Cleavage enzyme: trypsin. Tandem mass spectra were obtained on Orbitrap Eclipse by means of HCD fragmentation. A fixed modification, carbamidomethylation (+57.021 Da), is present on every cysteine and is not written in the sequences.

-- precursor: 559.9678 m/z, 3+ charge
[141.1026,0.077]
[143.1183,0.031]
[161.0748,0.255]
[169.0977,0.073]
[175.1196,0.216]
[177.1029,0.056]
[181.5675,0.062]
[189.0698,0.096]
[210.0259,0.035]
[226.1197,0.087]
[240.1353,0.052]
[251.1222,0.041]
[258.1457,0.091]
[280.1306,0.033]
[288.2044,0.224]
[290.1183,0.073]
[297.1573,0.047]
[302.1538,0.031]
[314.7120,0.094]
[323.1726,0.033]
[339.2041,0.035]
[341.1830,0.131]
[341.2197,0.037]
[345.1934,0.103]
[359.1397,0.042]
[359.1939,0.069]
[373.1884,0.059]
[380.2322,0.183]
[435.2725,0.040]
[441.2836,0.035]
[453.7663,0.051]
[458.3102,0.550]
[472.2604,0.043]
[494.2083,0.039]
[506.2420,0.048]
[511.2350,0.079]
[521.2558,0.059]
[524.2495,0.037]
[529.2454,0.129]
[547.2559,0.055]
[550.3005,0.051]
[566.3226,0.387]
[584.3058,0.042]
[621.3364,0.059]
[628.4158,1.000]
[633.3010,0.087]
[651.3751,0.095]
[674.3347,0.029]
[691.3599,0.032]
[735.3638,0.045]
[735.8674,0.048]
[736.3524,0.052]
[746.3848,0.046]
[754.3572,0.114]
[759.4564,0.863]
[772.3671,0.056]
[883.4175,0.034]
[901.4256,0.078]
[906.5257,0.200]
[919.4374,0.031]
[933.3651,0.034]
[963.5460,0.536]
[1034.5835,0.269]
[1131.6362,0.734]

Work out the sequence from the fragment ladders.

The precursor ion (m/z 559.9678, charge 3+) has a neutral mass of 1676.882 Da.

From the C-terminus, the y series, with water plus one proton (19.018) as its origin:
y1 175.1196: +156.1018 = R
y2 288.2044: +113.0848 = L/I
y(n) 458.3102: +170.1058 = possibly A + V, or G + L/I (order not shown)
y(n) 628.4158: +170.1056 = possibly A + V, or G + L/I (order not shown)
y(n) 759.4564: +131.0406 = M
y(n) 906.5257: +147.0693 = F
y(n) 963.5460: +57.0203 = G
y(n) 1034.5835: +71.0375 = A
y(n) 1131.6362: +97.0527 = P
Last y ion to MH+: 546.25 = unidentified residues

Reading the b ions from the N-terminus, with a proton (1.007) as the start:
b2 189.0698: +188.0625 = possibly G + M, or S + T (order not shown)
b3 290.1183: +101.0485 = T
b5 547.2559: +257.1376 = possibly E + K, or R + T (order not shown)
b(n) 772.3671: +225.1112 = possibly P + Q (order not shown)
b(n) 919.4374: +147.0703 = F

Reading, N- to C-terminus: {188.0625}T{257.1376}PAGFM{170.1056}{170.1058}LR (unresolved stretches are given as masses). Read L as L or I.

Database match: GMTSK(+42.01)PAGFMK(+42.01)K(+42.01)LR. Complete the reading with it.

188.0625: GM, 188.062 by calculation
257.1376: SK(+42.01), 257.138 by calculation
170.1056: K(+42.01), 170.106 by calculation
170.1058: K(+42.01), 170.106 by calculation
Peptide mass: 1676.874 Da (calculated).

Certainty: very likely
Fragment assignments: 141.10 (int. PA-CO) | 143.12 (immonium K(ac)) | 161.07 (a_2) | 169.10 (int. PA) | 175.12 (y_1) | 189.07 (b_2) | 226.12 (int. PAG) | 240.14 (int. SK(+42.01)-H2O) | 258.15 (int. SK(+42.01)) | 288.20 (y_2) | 290.12 (b_3) | 302.15 (int. MK(+42.01)) | 314.71 (y_4 2+) | 339.20 (int. K(+42.01)PA) | 341.18 (int. TSK(+42.01)-H2O) | 341.22 (int. K(+42.01)K(+42.01)) | 359.14 (b_4-H2O) | 359.19 (int. TSK(+42.01)) | 373.19 (int. PAGF) | 380.23 (y_5 2+) | 441.28 (y_3-NH3) | 453.77 (y_6 2+) | 458.31 (y_3) | 472.26 (int. MK(+42.01)K(+42.01)) | 506.24 (int. GFMK(+42.01)) | 529.25 (b_5-H2O) | 547.26 (b_5) | 566.32 (y_9 2+) | 628.42 (y_4) | 651.38 (y_10 2+) | 674.33 (int. PAGFMK(+42.01)) | 754.36 (b_8-H2O) | 759.46 (y_5) | 772.37 (b_8) | 901.43 (b_9-H2O) | 906.53 (y_6) | 919.44 (b_9) | 963.55 (y_7) | 1034.58 (y_8) | 1131.64 (y_9)